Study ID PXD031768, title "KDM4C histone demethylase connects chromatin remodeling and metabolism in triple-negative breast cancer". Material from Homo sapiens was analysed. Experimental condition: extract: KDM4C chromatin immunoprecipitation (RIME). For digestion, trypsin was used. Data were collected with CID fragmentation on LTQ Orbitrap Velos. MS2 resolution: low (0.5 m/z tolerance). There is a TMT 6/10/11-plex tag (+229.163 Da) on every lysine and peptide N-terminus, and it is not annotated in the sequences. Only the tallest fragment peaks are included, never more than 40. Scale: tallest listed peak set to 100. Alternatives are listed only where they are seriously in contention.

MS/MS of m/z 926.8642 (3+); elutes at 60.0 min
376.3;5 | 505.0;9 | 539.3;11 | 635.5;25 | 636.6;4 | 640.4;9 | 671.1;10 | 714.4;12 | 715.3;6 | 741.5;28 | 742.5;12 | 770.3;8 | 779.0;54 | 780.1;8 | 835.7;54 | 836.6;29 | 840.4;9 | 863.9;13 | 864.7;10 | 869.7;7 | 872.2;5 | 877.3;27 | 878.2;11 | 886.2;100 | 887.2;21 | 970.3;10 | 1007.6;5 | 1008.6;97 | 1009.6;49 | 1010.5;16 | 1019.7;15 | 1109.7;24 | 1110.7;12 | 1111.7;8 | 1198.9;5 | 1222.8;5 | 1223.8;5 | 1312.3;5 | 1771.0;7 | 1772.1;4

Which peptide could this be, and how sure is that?
EKPEVIDASELTPAVTTYK (99%)

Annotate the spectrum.
376.3	y1
505.0	y7^2
539.3	y2
635.5	b7^2
640.4	y3
671.1	b8^2
714.4	b9^2
741.5	y4
742.5	y4 M+1
770.3	b10-H2O^2 or b10-NH3^2
779.0	b10^2
835.7	b11^2
840.4	y5
869.7	y14^2
877.3	b12-H2O^2
886.2	b12^2
970.3	b14^2
1008.6	y7
1009.6	y7 M+1
1019.7	b15^2
1109.7	y8
1110.7	y8 M+1
1222.8	y9
1771.0	b12
1772.1	b12 M+1

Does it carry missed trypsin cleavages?
No, none.